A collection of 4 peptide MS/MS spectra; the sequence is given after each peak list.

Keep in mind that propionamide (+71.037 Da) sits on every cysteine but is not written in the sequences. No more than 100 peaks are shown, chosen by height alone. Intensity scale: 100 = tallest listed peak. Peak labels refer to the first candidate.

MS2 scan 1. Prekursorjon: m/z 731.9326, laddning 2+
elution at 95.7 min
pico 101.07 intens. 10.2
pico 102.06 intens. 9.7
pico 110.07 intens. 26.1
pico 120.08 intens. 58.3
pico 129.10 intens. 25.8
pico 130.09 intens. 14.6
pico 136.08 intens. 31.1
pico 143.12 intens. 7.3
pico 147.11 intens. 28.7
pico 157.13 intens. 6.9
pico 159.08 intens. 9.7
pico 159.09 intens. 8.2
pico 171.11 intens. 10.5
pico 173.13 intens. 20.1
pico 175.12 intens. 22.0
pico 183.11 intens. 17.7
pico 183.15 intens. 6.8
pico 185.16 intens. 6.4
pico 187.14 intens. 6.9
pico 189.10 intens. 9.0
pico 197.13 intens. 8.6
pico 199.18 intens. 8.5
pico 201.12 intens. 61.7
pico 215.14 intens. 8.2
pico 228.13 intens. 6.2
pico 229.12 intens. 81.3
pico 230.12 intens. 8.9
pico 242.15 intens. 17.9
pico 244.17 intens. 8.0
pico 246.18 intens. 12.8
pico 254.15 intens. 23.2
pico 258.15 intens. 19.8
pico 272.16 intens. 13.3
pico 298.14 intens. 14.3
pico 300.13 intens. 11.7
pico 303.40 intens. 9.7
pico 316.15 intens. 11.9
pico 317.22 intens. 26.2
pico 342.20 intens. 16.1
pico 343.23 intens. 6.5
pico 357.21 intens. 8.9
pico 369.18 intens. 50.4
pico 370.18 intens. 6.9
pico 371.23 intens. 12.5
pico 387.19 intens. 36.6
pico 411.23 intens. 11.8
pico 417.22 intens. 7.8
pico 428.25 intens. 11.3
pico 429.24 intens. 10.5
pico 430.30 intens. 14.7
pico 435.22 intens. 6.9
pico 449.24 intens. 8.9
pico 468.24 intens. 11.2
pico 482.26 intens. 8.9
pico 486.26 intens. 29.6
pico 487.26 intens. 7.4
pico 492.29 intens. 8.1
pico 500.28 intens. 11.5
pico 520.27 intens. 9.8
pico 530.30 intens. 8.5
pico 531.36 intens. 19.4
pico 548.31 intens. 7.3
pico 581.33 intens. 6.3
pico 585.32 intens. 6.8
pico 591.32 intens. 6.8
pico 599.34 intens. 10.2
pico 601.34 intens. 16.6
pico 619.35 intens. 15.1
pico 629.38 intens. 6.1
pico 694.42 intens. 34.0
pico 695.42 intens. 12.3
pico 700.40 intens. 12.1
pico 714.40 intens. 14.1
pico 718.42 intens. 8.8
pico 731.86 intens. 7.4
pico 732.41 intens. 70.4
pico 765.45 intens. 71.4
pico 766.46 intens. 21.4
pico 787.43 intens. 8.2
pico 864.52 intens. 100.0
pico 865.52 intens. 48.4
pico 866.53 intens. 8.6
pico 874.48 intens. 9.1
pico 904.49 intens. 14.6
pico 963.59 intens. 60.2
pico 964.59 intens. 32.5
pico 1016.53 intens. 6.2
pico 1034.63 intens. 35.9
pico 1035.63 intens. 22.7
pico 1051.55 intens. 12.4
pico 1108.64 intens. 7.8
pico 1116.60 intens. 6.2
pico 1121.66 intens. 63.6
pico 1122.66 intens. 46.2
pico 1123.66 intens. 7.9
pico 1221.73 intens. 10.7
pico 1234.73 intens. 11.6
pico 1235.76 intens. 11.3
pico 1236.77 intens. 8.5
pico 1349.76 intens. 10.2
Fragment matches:
- y1-H2O, 129.10
- y1-NH3, 130.09
- immonium Y, 136.08
- internal-AV-CO, 143.12
- y1, 147.11
- internal-SA, 159.08
- internal-AV, 171.11
- internal-TI-CO, 187.14
- internal-TI-H2O, 197.13
- a2, 201.12
- internal-TI, 215.14
- b2, 229.12
- b2+i, 230.12
- y2, 246.18
- internal-ISA-H2O, 254.15
- internal-SAV, 258.15
- internal-ISA, 272.16
- internal-DIS-H2O, 298.14
- internal-DIS, 316.15
- y3, 317.22
- b3, 342.20
- internal-ISAV, 371.23
- internal-DISA, 387.19
- b4-H2O, 411.23
- b4, 429.24
- y4, 430.30
- internal-VAYT, 435.22
- internal-AYTI, 449.24
- b5-H2O, 482.26
- b5, 500.28
- y5, 531.36
- b6-H2O, 581.33
- b6, 599.34
- y6, 694.42
- y6+i, 695.42
- y7, 765.45
- y7+i, 766.46
- y8, 864.52
- y8+i, 865.52
- y8+2i, 866.53
- y9, 963.59
- y9+i, 964.59
- y10, 1034.63
- y10+i, 1035.63
- y11, 1121.66
- y11+i, 1122.66
- y11+2i, 1123.66
- y12, 1234.73
- y13, 1349.76
Candidate sequences: {"IDISAVVAYTIAVK": "99%"}
Bond coverage: 13 of 13; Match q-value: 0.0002; Neutral mass: 1461.851 Da; Order not shown by the fragments: none

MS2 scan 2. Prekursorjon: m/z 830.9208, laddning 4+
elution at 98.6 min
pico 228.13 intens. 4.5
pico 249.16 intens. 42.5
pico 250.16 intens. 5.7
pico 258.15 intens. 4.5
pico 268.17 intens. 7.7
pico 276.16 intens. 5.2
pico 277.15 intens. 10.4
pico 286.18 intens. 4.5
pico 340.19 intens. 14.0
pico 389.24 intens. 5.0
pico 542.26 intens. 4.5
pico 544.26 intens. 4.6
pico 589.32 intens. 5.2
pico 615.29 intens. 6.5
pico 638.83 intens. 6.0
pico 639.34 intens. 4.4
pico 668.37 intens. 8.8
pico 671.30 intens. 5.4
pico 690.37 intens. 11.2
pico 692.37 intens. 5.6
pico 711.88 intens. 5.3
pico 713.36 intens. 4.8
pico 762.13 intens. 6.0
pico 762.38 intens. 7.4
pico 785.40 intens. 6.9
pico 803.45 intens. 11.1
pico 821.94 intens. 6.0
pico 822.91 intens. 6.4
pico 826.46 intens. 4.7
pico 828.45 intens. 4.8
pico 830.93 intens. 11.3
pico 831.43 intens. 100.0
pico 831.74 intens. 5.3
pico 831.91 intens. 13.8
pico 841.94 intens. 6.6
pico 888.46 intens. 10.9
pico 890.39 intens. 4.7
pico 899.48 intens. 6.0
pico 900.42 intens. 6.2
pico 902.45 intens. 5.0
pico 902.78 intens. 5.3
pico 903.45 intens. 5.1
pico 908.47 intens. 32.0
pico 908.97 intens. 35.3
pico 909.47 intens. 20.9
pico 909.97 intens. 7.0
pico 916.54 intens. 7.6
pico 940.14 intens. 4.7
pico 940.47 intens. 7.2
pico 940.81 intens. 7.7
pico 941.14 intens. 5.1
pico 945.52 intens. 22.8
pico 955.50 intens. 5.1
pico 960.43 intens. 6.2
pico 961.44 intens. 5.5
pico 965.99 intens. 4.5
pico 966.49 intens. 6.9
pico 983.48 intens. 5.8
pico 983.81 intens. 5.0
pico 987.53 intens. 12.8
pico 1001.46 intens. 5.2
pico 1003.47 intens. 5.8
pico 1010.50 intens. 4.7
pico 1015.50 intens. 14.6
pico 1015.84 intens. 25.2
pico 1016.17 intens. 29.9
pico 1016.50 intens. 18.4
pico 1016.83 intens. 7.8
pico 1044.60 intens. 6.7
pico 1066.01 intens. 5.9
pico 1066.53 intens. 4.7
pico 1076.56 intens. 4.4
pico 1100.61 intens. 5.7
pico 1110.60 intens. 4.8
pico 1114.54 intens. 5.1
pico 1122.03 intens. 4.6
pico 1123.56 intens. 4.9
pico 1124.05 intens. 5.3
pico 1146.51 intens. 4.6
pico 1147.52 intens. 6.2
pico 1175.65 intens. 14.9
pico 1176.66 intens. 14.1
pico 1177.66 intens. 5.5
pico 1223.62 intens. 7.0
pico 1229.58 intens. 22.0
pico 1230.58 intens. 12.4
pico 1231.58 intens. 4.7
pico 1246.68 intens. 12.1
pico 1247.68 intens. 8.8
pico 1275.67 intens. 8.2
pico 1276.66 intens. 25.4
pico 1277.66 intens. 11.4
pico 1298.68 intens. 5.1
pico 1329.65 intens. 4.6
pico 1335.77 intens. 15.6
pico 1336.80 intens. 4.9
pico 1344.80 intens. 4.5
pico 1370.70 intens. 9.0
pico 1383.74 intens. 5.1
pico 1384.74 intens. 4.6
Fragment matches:
- a2, 249.16
- a2+i, 250.16
- y2-H2O, 258.15
- internal-LTA-H2O, 268.17
- y2, 276.16
- b2, 277.15
- internal-LTA, 286.18
- internal-LPE, 340.19
- y3, 389.24
- internal-PELMA, 542.26
- y5, 589.32
- y6, 690.37
- y12²⁺, 692.37
- y7, 803.45
- precursor⁴⁺, 830.93
- y16-H2O²⁺, 899.48
- y24³⁺, 902.45
- y24³⁺+i, 902.78
- y16²⁺, 908.47
- y16²⁺+i, 908.97
- y16²⁺+2i, 909.47
- y16²⁺+3i, 909.97
- y8, 916.54
- y25³⁺, 940.14
- y25³⁺+i, 940.47
- y25³⁺+2i, 940.81
- y25³⁺+3i, 941.14
- y17²⁺, 965.99
- y17²⁺+i, 966.49
- y27³⁺, 1015.50
- y27³⁺+i, 1015.84
- y27³⁺+2i, 1016.17
- y27³⁺+3i, 1016.50
- y9, 1044.60
- y20-H2O²⁺, 1114.54
- y20²⁺, 1123.56
- y10, 1175.65
- y10+i, 1176.66
- y10+2i, 1177.66
- y11, 1246.68
- y11+i, 1247.68
- y12, 1383.74
- y12+i, 1384.74
Candidate sequences: {"YLPELMAEKDSLDPSFTHAMQLLTAEIEK": "99%"}
Bond coverage: 16 of 28; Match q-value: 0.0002; Neutral mass: 3319.654 Da; Order not shown by the fragments: Y1-L2, P3-E4, M6-K9, D10-L12, P14-T17, A25-E26, E28-K29

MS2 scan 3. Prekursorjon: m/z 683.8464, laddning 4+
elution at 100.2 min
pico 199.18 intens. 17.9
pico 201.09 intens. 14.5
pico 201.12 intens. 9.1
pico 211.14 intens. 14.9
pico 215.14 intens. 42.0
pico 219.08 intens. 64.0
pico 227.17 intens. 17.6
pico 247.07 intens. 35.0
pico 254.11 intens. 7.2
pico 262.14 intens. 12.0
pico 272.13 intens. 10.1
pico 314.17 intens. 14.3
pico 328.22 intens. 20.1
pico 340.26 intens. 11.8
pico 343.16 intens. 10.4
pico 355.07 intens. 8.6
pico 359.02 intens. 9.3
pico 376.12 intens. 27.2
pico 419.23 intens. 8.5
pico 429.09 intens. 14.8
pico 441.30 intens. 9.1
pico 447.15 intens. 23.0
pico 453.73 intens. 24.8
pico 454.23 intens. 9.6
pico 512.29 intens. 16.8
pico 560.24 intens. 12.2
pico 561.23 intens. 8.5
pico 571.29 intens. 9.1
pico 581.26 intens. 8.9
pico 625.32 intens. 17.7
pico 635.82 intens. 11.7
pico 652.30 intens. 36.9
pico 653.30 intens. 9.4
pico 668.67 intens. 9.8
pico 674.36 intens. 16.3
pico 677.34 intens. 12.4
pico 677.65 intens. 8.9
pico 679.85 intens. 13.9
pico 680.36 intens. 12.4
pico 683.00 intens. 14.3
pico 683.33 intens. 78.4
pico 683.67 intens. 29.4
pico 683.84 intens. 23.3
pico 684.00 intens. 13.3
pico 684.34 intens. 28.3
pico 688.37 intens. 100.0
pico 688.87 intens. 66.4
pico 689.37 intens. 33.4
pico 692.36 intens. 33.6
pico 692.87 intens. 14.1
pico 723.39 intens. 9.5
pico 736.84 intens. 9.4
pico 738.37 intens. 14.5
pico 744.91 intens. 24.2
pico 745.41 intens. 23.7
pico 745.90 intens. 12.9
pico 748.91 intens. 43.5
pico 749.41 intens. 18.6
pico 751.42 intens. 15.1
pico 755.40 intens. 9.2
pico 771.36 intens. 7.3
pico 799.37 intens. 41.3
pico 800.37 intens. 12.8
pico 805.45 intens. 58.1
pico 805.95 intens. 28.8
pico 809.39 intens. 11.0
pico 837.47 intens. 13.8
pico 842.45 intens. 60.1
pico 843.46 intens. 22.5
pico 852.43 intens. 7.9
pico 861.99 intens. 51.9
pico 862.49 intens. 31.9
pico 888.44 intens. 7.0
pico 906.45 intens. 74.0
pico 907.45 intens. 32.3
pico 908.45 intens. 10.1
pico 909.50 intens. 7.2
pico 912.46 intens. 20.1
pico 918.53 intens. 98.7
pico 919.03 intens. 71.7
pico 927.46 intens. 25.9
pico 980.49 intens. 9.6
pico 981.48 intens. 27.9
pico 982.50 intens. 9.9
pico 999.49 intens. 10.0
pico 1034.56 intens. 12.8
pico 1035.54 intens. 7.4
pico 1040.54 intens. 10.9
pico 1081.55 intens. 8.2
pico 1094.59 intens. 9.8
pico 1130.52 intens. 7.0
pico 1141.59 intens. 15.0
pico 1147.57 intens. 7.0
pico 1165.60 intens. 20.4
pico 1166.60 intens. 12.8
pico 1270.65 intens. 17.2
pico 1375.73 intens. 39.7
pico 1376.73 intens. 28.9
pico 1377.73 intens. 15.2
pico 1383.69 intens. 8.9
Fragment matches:
- internal-LND, 343.16
- y3, 419.23
- y8²⁺, 453.73
- y8²⁺+i, 454.23
- b5, 581.26
- b6, 652.30
- b6+i, 653.30
- y6-CH4SO, 674.36
- y13-NH3²⁺, 679.85
- y13-NH3²⁺+i, 680.36
- y13²⁺, 688.37
- y13²⁺+i, 688.87
- y13²⁺+2i, 689.37
- b13²⁺, 736.84
- y6, 738.37
- b7, 799.37
- b7+i, 800.37
- y7, 809.39
- y8-CH4SO, 842.45
- y8-CH4SO+i, 843.46
- y8-H2O, 888.44
- y8, 906.45
- y8+i, 907.45
- y8+2i, 908.45
- b8, 912.46
- b9-H2O, 981.48
- b9, 999.49
- b10, 1130.52
- y11, 1147.57
- y13, 1375.73
- y13+i, 1376.73
- y13+2i, 1377.73
Candidate sequences: {"HSQDLAFLSMLNDIAAVPATAM[+15.9949]PFR": "99%"}
Bond coverage: 13 of 24; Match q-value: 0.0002; Neutral mass: 2731.356 Da; Order not shown by the fragments: H1-L5, L11-N12, A15-V17, T20-M22, P23-R25

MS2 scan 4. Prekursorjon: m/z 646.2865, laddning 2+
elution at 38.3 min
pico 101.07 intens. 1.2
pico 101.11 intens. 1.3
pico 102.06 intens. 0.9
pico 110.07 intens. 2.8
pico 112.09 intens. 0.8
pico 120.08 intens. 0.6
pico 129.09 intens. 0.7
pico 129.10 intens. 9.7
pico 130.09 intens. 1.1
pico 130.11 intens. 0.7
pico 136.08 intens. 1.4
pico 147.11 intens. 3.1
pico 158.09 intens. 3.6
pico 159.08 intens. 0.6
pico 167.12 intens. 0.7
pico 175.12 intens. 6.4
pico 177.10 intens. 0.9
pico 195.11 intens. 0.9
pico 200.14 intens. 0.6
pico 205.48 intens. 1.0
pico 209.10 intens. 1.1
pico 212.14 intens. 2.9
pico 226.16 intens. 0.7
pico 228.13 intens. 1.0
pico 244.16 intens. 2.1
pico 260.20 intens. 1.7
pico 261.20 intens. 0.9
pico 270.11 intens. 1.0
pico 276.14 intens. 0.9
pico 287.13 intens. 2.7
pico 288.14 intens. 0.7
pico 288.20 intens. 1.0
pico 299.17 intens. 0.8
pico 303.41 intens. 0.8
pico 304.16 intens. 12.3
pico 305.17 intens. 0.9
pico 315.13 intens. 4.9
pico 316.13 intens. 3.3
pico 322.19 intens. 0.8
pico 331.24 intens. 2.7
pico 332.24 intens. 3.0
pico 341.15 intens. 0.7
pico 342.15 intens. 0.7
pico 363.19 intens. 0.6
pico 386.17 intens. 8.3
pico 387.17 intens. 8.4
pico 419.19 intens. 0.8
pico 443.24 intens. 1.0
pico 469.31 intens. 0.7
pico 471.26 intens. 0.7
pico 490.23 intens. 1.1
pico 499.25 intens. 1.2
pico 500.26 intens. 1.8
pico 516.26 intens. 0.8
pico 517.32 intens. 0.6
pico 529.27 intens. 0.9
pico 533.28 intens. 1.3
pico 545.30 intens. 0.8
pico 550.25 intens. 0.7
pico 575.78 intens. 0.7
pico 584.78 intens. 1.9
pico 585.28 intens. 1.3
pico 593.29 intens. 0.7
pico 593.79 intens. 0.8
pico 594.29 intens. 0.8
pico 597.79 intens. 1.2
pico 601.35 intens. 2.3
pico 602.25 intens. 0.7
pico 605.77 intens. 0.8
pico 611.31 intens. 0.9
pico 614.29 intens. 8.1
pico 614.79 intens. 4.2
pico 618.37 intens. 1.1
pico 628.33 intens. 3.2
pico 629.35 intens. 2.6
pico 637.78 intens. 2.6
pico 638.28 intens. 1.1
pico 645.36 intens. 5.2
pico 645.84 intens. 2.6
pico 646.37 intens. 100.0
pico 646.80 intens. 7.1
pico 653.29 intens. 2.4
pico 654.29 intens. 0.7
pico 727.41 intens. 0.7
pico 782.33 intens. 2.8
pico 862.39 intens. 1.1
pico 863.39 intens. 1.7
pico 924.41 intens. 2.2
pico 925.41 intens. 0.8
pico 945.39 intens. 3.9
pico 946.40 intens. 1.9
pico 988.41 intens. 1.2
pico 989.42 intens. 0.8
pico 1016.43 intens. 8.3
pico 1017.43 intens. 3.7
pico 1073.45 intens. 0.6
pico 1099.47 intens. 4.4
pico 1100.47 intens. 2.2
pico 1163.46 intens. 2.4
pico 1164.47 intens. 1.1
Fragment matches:
- a1, 101.11
- immonium E, 102.06
- immonium R-NH3, 112.09
- immonium Y, 136.08
- y1-NH3, 158.09
- y1, 175.12
- b2-CH4SO, 212.14
- b2, 276.14
- y2-NH3, 287.13
- y2-NH3+i, 288.14
- y2, 304.16
- y2+i, 305.17
- y3, 419.19
- y4, 490.23
- precursor-CH4SO²⁺, 614.29
- precursor-CH4SO²⁺+i, 614.79
- precursor-NH3²⁺, 637.78
- precursor-NH3²⁺+i, 638.28
- y5, 653.29
- y5+i, 654.29
- y6, 782.33
- b8-CH4SO, 924.41
- b8-CH4SO+i, 925.41
- y7, 945.39
- y7+i, 946.40
- b8, 988.41
- b8+i, 989.42
- y8, 1016.43
- y8+i, 1017.43
- y9-CH4SO, 1099.47
- y9-CH4SO+i, 1100.47
- y9, 1163.46
- y9+i, 1164.47
Candidate sequences: {"KM[+15.9949]AYEYADER": "99%"}
Bond coverage: 9 of 9; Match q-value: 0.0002; Neutral mass: 1290.558 Da; Order not shown by the fragments: none

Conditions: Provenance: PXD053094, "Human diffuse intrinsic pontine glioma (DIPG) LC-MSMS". Species: Homo sapiens. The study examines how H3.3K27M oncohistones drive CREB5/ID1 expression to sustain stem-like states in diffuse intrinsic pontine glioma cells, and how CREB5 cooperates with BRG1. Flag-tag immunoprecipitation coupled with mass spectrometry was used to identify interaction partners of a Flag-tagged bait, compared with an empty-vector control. The sample: material: anti-Flag immunoprecipitate from whole-cell lysate; extract: Flag affinity pull-down, SDS-PAGE gel bands. The proteins had been digested by trypsin. MS2 spectra: HCD, acquired on Q Exactive HF.